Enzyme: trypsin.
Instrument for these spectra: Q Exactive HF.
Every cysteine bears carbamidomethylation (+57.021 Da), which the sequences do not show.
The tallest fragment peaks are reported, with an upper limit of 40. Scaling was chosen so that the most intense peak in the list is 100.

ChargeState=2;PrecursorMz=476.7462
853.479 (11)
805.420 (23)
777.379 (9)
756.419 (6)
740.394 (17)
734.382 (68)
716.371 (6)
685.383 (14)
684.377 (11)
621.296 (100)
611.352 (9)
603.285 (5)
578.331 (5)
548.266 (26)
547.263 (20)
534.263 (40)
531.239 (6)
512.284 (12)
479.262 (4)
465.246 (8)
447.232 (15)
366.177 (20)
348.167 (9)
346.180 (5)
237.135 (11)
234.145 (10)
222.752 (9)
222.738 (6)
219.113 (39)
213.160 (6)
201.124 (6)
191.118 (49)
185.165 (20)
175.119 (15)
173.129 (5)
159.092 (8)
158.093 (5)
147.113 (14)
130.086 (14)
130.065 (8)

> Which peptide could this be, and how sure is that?
1. FALSSGSQR | 0.99

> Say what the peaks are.
158.093 is y1-NH3+; 173.129 is int LS-CO; 175.119 is y1+; 191.118 is a2+; 201.124 is int LS; 219.113 is b2+; 447.232 is y4+; 534.263 is y5+; 603.285 is y6-H2O+; 621.296 is y6+; 716.371 is y7-H2O+; 734.382 is y7+; 805.420 is y8+

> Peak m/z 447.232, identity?
That's y4+ at m/z 447.232, in other words the last 4 residues (GSQR), charge 1+.

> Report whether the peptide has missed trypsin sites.
Zero missed sites.

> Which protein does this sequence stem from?
UspA domain-containing protein (KK1_014191, A0A151SVF5), residues 22 to 30.